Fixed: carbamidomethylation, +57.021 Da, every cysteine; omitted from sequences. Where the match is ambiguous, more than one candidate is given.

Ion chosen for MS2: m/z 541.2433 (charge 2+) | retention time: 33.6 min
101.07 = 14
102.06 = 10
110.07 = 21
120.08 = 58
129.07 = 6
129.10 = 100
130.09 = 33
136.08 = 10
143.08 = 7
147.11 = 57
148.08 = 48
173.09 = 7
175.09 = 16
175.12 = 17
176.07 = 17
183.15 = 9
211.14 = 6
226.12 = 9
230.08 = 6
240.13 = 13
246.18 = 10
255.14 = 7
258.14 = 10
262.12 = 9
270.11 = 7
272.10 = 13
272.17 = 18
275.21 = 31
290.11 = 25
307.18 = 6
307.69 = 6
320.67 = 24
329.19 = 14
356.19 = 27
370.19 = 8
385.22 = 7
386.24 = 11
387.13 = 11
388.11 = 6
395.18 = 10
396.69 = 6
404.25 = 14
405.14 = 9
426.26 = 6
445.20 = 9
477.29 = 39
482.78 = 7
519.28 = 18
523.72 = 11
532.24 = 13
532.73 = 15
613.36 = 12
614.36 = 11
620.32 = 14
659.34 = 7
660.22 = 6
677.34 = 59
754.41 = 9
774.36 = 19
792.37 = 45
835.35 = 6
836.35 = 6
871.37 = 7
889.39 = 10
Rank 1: (+27.99)-FNDGTDEKK (confidence 0.80)
Observed mass: 1080.472 Da
Peak labels: Imm-E at 102.06 | Imm-F at 120.08 | y1-H2O at 129.10 | y1-NH3 at 130.09 | y1 at 147.11 | a1 at 148.08 | b1 at 176.07 | internal ND at 230.08 | internal EK-H2O at 240.13 | internal EK at 258.14 | a2 at 262.12 | b2-H2O at 272.10 | y2 at 275.21 | b2 at 290.11 | y3-H2O at 386.24 | b3-H2O at 387.13 | b3-NH3 at 388.11 | y7²⁺ at 396.69 | y3 at 404.25 | b3 at 405.14 | y8-NH3²⁺ at 445.20 | y4 at 519.28 | parent-H2O²⁺ at 532.24 | parent-NH3²⁺ at 532.73 | y5 at 620.32 | y6-H2O at 659.34 | b6-H2O at 660.22 | y6 at 677.34 | y7-H2O at 774.36 | y7 at 792.37 | y8-NH3 at 889.39

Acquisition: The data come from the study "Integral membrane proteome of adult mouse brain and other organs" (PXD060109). Species of origin: Mus musculus. Recorded for this sample: genotype: wild type; material: skeletal muscle; extract: integral membrane fraction (carbonate-extracted); time: adult. Digestion enzyme: trypsin.